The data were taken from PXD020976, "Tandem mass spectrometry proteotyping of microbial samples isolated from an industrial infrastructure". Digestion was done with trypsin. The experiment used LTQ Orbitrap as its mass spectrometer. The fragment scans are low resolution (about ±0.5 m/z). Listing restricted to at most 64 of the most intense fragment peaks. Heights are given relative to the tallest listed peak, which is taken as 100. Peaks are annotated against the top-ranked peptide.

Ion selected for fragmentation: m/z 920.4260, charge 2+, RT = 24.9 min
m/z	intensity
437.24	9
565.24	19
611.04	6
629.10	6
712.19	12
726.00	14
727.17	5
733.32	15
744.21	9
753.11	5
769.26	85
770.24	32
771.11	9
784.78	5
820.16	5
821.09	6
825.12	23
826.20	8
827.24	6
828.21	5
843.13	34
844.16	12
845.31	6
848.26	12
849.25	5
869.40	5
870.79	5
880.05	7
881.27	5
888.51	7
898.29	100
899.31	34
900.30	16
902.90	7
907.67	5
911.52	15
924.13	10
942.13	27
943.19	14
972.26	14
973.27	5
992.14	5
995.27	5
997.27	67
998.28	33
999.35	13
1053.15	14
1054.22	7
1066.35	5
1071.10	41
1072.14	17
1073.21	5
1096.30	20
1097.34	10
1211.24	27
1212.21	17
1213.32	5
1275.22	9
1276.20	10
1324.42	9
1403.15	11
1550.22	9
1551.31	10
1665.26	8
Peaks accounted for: 437.24 is y3; 565.24 is y4; 712.19 is y5; 769.26 is y6; 898.29 is y7; 997.27 is y8; 1096.30 is y9; 1211.24 is y10; 1324.42 is y11; 784.78 is y13++; 820.16 is y14++; 629.10 is b6; 744.21 is b7; 843.13 is b8; 942.13 is b9; 1071.10 is b10; 1275.22 is b12; 880.05 is y7-H2O; 611.04 is b6-H2O; 726.00 is b7-H2O; 825.12 is b8-H2O; 911.52 is p-H2O++; 770.24 is y6 13C; 826.20 is b8-H2O 13C; 844.16 is b8 13C; 899.31 is y7 13C; 943.19 is b9 13C; 998.28 is y8 13C; 1072.14 is b10 13C; 1097.34 is y9 13C; 1212.21 is y10 13C
Best hit: SLADELDVVEGM[+15.9949]QFDR
Probability: 0.99
Next best: -
Monoisotopic mass: 1838.8356 Da | Error: +1.0 ppm | Cleavages seen: 11 of 15 | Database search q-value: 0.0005 | Measured neutral mass: 1838.837 Da | Order not shown by the fragments: S1-L2, D4-E5, F14-R16